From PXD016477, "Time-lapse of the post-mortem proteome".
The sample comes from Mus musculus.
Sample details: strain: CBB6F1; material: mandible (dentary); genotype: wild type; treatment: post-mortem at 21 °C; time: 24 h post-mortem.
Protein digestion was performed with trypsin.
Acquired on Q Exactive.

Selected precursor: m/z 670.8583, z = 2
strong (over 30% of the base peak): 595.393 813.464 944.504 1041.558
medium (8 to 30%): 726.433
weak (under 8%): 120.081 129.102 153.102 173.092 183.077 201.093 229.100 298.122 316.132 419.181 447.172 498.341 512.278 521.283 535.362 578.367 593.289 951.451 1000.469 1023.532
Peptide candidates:
1) EAVPMSMPPILR (prob. 0.99)
Modified residues: none; Molecular formula: C59H101N15O16S2; Theoretical neutral mass: 1339.6992 Da; Error: +2.1 ppm; Matched intensity: 92%; Bonds covered: 6 of 11; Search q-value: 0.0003; Protein match: Alpha-1-antitrypsin 1-2 (Serpina1b, P22599); Residues: 373-384; Precursor neutral mass: 1339.702 Da; Order taken from the database: E1-V3, P9-R12
Peak labels: {"a2": 173.092, "b2-H2O": 183.077, "internal PM": 229.100, "internal PMS-H2O": 298.122, "internal PMS": 316.132, "internal PMSM": 447.172, "y4": 498.341, "y9-H2O++": 512.278, "y9++": 521.283, "y5-NH3": 578.367, "y5": 595.393, "y6": 726.433, "y7": 813.464, "y8": 944.504, "y9": 1041.558}